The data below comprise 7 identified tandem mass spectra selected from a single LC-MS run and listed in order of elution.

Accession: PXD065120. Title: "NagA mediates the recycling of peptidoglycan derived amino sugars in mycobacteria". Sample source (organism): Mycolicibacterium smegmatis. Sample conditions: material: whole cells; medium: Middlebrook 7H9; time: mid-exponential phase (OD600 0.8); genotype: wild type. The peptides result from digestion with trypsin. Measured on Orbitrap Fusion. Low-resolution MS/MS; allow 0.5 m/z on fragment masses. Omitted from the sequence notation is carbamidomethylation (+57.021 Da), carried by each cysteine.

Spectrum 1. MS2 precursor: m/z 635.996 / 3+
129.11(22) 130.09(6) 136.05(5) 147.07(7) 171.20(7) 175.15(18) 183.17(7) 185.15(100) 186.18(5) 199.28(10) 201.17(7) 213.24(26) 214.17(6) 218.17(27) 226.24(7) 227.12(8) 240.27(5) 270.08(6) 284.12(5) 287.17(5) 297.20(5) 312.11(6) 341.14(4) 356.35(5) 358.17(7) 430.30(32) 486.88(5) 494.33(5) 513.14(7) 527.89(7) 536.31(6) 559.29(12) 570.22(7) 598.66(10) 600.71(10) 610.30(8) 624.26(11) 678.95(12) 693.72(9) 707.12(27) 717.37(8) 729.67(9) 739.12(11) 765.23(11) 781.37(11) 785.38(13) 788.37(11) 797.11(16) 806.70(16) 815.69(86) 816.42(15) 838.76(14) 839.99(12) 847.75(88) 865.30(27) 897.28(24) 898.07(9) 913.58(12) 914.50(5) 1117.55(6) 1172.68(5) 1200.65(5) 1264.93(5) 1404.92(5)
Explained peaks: y1-H2O+ = 129.11, y1+ = 147.07, a2+ = 185.15, y2-NH3+ = 201.17, b2+ = 213.24, y2+ = 218.17, y4+ = 430.30, y5-H2O+ or y10-H2O++ = 559.29, y16+++ = 598.66, b13++ = 739.12, y7+ = 781.37, y14-NH3++ or y14-H2O++ = 788.37, y14++ = 797.11, y15++ = 847.75, y16++ = 897.28, y10-H2O+ = 1117.55
Ranked matches:
#1 IVTATREPEKFGM[Oxidation]PDAK [0.99]

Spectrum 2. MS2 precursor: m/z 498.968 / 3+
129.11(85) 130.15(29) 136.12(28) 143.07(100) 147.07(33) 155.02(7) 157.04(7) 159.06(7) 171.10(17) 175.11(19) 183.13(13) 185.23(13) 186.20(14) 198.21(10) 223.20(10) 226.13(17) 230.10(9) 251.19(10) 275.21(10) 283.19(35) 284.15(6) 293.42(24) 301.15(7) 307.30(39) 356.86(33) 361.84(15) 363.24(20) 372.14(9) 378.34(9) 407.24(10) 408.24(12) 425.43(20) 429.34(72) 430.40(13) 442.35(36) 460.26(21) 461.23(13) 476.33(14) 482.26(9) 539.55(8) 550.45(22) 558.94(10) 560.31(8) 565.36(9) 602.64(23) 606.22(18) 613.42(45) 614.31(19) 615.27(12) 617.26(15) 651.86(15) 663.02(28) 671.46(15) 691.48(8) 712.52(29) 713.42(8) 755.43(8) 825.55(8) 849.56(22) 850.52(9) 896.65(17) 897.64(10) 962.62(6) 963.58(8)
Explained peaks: y1-H2O+ = 129.11, a2+ = 143.07, y1+ = 147.07, b2+ = 171.10, y2+ = 275.21, y6++ = 307.30, y7++ = 356.86, y8++ = 425.43, y4+ = 429.34, y4+ isotope = 430.40, y9++ or y5-H2O+ = 482.26, y10++ = 550.45, y6+ = 613.42, y12++ = 663.02, y7+ = 712.52, y7+ isotope = 713.42, y8+ = 849.56, y8+ isotope = 850.52, y9+ = 962.62
Ranked matches:
#1 GLPQHLHVLAPGKK [0.99]

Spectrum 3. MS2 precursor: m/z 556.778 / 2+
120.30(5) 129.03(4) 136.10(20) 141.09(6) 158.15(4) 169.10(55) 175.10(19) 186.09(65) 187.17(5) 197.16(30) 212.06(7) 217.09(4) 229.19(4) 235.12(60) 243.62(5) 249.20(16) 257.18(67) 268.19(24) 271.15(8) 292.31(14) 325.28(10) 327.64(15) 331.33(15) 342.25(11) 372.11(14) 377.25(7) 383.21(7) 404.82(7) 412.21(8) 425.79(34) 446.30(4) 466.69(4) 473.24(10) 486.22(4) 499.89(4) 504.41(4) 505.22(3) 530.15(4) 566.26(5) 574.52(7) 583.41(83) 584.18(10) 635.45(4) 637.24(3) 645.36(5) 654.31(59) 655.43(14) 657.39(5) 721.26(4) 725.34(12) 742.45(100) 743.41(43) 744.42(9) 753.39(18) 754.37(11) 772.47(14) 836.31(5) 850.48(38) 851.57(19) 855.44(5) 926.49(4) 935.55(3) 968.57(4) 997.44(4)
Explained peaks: y1-NH3+ = 158.15, y1+ = 175.10, a2+ = 235.12, y5++ = 292.31, y6++ = 327.64, b3-H2O+ = 342.25, y7++ = 377.25, y8++ = 425.79, y4+ = 486.22, b5+ = 530.15, y5-NH3+ = 566.26, y5+ = 583.41, y6-NH3+ = 637.24, y6+ = 654.31, y6+ isotope = 655.43, y7+ = 753.39, y7+ isotope = 754.37, y8+ = 850.48, y8+ isotope = 851.57, y9+ = 997.44
Ranked matches:
#1 DFPVAPHSSR [0.99]

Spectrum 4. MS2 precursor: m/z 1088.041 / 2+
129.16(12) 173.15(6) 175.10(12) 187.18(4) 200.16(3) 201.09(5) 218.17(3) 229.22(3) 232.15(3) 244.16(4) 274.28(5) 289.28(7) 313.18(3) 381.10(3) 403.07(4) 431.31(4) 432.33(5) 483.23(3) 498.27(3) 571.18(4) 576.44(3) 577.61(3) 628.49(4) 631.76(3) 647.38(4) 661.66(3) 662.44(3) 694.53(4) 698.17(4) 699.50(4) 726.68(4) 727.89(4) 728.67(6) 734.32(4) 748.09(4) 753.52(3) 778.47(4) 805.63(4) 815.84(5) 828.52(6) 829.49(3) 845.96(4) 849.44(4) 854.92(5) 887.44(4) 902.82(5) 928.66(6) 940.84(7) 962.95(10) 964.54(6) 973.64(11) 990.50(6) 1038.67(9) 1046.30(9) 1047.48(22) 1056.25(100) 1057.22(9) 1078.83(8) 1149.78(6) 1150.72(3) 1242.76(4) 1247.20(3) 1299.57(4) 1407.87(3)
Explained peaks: y1-H2O+ = 129.16, y5+ = 577.61, b8+ = 728.67, b10+ = 928.66, y9+ = 1047.48, precursor-H2O++ = 1078.83
Ranked matches:
#1 LDGGTNLGAEISAHFDSMLVK [0.90]

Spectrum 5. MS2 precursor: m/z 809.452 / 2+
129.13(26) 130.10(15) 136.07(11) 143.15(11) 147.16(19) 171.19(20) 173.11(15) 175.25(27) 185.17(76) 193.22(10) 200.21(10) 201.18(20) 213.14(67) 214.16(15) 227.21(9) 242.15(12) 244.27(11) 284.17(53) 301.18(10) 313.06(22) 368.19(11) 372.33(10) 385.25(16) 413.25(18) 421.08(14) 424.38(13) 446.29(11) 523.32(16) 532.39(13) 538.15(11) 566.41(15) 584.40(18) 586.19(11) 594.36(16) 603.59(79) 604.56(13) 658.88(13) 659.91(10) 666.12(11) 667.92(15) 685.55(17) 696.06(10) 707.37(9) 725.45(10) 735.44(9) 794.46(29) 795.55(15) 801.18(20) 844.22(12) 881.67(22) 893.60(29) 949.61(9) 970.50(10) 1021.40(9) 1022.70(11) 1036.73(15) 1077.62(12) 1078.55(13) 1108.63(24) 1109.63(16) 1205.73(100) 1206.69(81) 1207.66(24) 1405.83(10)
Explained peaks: y1-H2O+ = 129.13, Y immonium = 136.07, y1+ = 147.16, a2+ = 185.17, b2+ = 213.14, b3+ = 284.17, a4+ = 385.25, b4+ = 413.25, y4+ = 523.32, y5+ = 594.36, y12++ = 603.59, y13++ = 667.92, y6+ or b8-H2O+ = 707.37, b8+ = 725.45, y7+ = 794.46, y7+ isotope = 795.55, y8+ = 893.60, b12-H2O+ = 1077.62, y11+ = 1108.63, y11+ isotope = 1109.63, y12+ = 1205.73, y12+ isotope = 1206.69, y14+ = 1405.83
Ranked matches:
#1 LVAEPSGAVSLAGYRK [0.99]

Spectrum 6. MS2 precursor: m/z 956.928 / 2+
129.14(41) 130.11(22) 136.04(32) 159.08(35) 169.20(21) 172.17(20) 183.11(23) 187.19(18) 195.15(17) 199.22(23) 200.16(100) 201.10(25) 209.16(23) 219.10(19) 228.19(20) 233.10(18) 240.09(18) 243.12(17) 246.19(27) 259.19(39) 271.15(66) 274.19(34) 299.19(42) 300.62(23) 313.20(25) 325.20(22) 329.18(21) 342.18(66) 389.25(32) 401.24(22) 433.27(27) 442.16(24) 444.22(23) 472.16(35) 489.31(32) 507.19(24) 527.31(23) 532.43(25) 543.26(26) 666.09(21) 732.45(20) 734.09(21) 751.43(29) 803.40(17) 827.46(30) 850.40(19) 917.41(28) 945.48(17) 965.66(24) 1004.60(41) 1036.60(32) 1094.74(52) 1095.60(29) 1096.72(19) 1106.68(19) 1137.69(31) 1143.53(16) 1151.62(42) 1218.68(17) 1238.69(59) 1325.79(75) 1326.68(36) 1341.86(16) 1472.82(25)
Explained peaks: W immonium = 159.08, b2-H2O+ = 187.19, y2+ = 274.19, y3+ = 389.25, b4-H2O+ = 444.22, y6+ = 751.43, y7+ = 850.40, y8+ = 965.66, y9+ = 1036.60, y10+ = 1137.69
Ranked matches:
#1 M[Oxidation]GQEGAWTADVNFTDVR [0.90]

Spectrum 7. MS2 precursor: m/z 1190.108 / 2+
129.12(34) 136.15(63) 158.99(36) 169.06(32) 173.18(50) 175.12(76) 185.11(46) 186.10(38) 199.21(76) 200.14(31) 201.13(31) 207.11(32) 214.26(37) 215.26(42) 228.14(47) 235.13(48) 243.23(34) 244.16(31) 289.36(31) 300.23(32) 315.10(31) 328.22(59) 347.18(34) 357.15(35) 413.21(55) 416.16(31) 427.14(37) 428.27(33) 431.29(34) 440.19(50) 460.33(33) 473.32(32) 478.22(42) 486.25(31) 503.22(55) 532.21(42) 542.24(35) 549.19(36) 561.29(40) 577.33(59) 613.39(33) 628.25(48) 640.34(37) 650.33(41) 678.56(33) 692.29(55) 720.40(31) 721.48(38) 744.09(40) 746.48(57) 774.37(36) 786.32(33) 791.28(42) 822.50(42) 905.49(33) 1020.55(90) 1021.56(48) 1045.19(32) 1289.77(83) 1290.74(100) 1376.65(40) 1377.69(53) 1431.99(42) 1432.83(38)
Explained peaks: y1-H2O+ = 129.12, Y immonium = 136.15, a2+ = 207.11, b2+ = 235.13, b4+ = 478.22, y5+ = 503.22, y11++ = 561.29, b5+ = 577.33, y6+ = 650.33, b6+ = 692.29, y7+ = 721.48, b7-NH3+ = 774.37, b7+ = 791.28, y8+ = 822.50, y10+ = 1020.55, y10+ isotope = 1021.56, y13+ = 1289.77, y14+ = 1376.65
Ranked matches:
#1 AYENVDVLVSPATPTTAFGLGEK [0.99]